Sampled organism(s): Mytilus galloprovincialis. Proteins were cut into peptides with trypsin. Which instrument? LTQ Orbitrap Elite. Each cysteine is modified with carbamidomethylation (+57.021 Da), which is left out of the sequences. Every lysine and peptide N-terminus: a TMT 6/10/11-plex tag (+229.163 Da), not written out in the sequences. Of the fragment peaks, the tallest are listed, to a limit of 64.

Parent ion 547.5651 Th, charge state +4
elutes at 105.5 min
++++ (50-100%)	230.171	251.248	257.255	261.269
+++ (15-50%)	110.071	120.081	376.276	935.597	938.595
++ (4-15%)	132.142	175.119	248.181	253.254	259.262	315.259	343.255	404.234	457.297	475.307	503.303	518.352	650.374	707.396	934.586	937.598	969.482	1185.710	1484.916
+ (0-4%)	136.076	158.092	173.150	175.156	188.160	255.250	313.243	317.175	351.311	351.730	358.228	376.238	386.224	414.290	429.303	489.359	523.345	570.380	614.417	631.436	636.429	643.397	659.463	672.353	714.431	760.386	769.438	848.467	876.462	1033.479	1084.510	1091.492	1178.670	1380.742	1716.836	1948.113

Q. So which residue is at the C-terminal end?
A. Residue: arginine (R).

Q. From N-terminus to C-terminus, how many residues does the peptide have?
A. The peptide has 13 residues.

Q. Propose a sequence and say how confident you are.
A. SSVFGFDDKDKVR
P(correct): 99%

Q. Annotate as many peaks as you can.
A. 120.081: immonium F, 158.092: y1-17, 175.119: y1, 230.171: whole tag, 376.238: a2, 386.224: b2-18, 404.234: b2, 475.307: a3, 503.303: b3, 614.417: y3-17, 631.436: y3, 650.374: b4, 707.396: b5, 769.438: y9^2, 969.482: b7, 1084.510: b8

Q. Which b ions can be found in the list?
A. b2, b3, b4, b5, b7 and b8.

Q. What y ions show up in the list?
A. y1, y3 and y9.

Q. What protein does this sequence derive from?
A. Major vault protein (MGAL_10B062589, A0A8B6C847), residues 602 to 614.